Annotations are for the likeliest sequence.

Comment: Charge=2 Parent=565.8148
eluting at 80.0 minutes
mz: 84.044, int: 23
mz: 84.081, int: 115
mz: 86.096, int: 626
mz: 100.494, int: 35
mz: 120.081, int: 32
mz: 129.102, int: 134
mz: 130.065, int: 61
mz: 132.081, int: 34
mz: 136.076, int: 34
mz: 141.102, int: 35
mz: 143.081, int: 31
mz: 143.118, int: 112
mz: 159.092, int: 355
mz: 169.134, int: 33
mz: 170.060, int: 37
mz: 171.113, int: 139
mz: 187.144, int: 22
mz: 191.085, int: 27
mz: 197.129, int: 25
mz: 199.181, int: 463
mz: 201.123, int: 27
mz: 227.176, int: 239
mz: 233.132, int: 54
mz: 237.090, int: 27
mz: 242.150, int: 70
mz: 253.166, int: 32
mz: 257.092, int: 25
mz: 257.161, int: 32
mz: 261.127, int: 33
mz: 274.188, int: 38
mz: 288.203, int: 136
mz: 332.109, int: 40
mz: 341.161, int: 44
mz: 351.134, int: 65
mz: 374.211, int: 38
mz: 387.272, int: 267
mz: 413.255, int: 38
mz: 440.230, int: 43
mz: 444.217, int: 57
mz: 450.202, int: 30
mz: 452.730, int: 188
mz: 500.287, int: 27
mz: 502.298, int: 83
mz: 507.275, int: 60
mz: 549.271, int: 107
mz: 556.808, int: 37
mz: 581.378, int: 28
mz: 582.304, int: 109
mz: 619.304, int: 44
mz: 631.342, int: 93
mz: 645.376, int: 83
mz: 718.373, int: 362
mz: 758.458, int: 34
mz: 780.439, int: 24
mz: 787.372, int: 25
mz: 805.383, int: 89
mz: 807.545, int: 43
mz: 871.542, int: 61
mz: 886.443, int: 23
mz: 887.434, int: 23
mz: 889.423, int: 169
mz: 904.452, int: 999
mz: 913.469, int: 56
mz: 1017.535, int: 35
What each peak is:
84.044  imm. E-H2O
86.096  imm. L/I
159.092  imm. W
199.181  a2
227.176  b2
257.161  y2-NH3
274.188  y2
332.109  internal-SED
387.272  y3
413.255  b3
444.217  y7-NH3²⁺
452.730  y7²⁺
500.287  b4
502.298  y4
507.275  b8²⁺
556.808  p-H2O²⁺
631.342  y5
718.373  y6
886.443  y7-H2O
887.434  y7-NH3
904.452  y7
1017.535  y8
Matches:
  LIWSEDLRV (confidence 99%)
Modifications: none; Chemical formula: C52H83N13O15; Precursor error: +1.7 ppm; Matched intensity: 63%; Backbone bonds with an ion: 8 of 8; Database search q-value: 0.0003; Protein: Anaphase-promoting complex subunit 1 (ANAPC1, Q9H1A4); Residues: 1026-1034; Organism: Homo sapiens; Order not shown by the fragments: none

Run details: Sample source (organism): Homo sapiens. Experimental condition: run type: fraction series; strain: SK-N-MC expressing HLA-A*02:01; material: cells; health: Ewing sarcoma; treatment: interferon gamma; dose: 100 IU/mL; time: 24 h; extract: HLA class I peptides (bb7.2 immunoprecipitation); fraction: 9. Take into account that no protease digestion was applied to these peptides. Measured on Orbitrap Fusion (HCD).